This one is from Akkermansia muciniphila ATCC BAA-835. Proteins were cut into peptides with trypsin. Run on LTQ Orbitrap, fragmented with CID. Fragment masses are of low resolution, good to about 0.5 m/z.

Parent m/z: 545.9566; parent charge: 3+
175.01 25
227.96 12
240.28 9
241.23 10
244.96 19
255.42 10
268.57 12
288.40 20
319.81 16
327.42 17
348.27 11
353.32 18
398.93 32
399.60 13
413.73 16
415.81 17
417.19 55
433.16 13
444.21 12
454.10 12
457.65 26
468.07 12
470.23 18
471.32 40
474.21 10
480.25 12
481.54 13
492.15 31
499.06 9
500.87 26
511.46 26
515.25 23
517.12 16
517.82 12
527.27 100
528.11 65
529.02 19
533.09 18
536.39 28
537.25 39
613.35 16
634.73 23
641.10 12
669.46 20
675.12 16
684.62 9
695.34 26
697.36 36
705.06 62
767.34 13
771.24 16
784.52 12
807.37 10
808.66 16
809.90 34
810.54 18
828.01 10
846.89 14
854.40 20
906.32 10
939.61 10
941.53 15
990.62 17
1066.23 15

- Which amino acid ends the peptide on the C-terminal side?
  Arginine, R.

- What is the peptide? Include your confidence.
  NIDKLIIMGGDGSFR - near certain

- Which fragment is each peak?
  - y1, 175.01
- y6++, 319.81
- y7, 695.34
- y7++, 348.27
- y8++, 413.73
- y9, 939.61
- y9++, 470.23
- y13++, 705.06
- b2, 227.96
- b6, 697.36
- b7, 810.54
- b8, 941.53
- b4 or b8++, 471.32

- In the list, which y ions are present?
  y1, y6, y7, y8, y9 and y13.

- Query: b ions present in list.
  b2, b6, b7 and b8.